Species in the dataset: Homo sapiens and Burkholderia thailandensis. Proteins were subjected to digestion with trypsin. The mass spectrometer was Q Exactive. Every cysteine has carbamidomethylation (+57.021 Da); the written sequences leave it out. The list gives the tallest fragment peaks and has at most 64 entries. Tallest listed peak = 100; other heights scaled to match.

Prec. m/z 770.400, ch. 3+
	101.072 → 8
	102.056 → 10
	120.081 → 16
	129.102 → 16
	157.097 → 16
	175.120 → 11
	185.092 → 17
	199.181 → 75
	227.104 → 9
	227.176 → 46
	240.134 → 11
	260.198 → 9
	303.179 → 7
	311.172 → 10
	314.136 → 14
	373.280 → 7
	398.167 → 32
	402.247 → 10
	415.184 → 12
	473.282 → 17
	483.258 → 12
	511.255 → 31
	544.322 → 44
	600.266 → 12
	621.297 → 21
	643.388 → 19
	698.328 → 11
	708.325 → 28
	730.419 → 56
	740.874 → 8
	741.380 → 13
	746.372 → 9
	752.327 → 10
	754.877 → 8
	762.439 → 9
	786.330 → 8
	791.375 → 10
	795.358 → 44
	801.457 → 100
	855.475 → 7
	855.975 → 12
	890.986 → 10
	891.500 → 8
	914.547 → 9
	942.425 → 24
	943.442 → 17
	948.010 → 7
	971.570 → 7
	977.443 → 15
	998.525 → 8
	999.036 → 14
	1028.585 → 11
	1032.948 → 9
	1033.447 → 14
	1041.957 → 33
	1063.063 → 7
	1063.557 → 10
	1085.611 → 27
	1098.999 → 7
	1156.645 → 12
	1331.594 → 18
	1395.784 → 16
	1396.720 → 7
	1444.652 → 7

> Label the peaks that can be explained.
y1 (175.120), y3 (303.179), y4 (402.247), y5 (473.282), y6 (544.322), y7 (643.388), y8 (730.419), y9 (801.457), y10 (914.547), y11 (971.570), y12 (1028.585), y13 (1085.611), y14 (1156.645), y17 (1395.784), y18^2+ (762.439), y20^2+ (855.475), y21^2+ (890.986), y22^2+ (948.010), y23^2+ (998.525), y24^2+ (1063.063), b2 (185.092), b3 (314.136), b4 (415.184), b6 (600.266), b8 (786.330), b16^2+ (698.328), b17^2+ (754.877), b17-NH3^2+ (746.372), a2 (157.097), int(PE) (227.104), int(PAA) (240.134), int(PAAA) (311.172), immonium E (102.056), y20^2+ M+1 (855.975), y24^2+ M+1 (1063.557)

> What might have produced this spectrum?
SPETNAGEKPAAAGGGIASVAAVGAR (prob. 99%)

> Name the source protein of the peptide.
Helix-turn-helix domain protein (C7S16_0922, A0AAW9D408, Burkholderia thailandensis), residues 9 to 34.